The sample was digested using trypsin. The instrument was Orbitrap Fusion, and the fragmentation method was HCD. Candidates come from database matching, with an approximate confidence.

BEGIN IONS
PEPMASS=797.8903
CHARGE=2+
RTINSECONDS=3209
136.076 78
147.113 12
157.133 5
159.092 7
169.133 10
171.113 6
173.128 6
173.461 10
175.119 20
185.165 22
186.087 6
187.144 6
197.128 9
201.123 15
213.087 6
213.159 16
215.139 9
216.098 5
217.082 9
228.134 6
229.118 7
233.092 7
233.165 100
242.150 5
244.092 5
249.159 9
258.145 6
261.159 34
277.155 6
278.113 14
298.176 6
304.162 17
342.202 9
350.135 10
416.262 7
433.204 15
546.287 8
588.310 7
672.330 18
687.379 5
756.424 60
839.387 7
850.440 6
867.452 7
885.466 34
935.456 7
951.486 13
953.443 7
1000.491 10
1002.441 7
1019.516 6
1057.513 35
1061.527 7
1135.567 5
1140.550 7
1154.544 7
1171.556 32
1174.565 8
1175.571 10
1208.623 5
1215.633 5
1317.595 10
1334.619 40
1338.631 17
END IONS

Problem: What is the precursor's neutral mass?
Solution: 1593.766 Da, the result of (m/z minus 1.00728) times 2.

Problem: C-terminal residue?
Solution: Arginine (R)

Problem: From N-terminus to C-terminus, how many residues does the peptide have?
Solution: Its length is 13 residues.

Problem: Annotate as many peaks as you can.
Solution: 175.119 y1 +R, 304.162 y2 +E, 433.204 y3 +E, 546.287 y4 +L, 756.424 y6 +PL, 885.466 y7 +E, 1000.491 y8 +D, 1057.513 y9 +G, 1171.556 y10 +N, 1334.619 y11 +Y, 261.159 b2 +FI, 867.452 y7-H2O, 1317.595 y11-NH3, 233.165 a2, 249.159 int(IY-CO), 277.155 int(IY), 278.113 int(YN), 136.076 imm. Y

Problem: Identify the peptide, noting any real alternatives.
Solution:
* FIYNGDEPLLEER [0.99]

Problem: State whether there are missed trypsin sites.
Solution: None.

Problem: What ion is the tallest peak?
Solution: You are looking at a2 at m/z 233.165, which corresponds to the first 2 residues (FI), charge 1+, minus CO.